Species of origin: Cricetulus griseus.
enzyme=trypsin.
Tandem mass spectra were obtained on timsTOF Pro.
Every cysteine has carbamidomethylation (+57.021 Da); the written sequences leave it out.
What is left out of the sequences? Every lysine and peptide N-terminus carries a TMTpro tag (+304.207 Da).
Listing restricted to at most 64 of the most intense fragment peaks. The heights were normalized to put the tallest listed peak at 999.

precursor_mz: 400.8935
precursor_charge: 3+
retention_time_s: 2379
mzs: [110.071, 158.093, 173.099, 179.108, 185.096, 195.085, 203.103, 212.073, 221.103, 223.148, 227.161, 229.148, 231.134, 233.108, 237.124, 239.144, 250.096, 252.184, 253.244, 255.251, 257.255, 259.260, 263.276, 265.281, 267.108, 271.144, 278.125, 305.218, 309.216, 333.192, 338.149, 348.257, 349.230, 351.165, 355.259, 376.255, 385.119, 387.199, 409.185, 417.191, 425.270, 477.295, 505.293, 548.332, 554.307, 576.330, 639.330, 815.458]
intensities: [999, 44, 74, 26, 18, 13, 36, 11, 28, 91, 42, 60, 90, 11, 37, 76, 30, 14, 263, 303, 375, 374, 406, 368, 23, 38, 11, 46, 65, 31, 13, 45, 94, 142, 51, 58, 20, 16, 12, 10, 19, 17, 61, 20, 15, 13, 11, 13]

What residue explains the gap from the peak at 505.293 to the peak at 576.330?
The gap is 71.037, which matches alanine (A), residue mass 71.037.

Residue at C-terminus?
R = arginine.

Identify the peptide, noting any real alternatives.
AEAAEHLR
Estimated confidence: very likely

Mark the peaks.
110.071 Imm-H
505.293 b2
376.255 b1
305.218 whole tag
348.257 a1
158.093 y1-NH3
548.332 a3
425.270 y3
477.295 a2
554.307 y4
576.330 b3
338.149 internal-AEH
409.185 internal-AAEH

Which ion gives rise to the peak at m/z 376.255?
The peak at m/z 376.255 belongs to b1, i.e. the first residue (A), charge 1+.

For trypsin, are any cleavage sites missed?
The peptide contains none.

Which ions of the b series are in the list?
b1, b2 and b3.

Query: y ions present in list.
y3 and y4.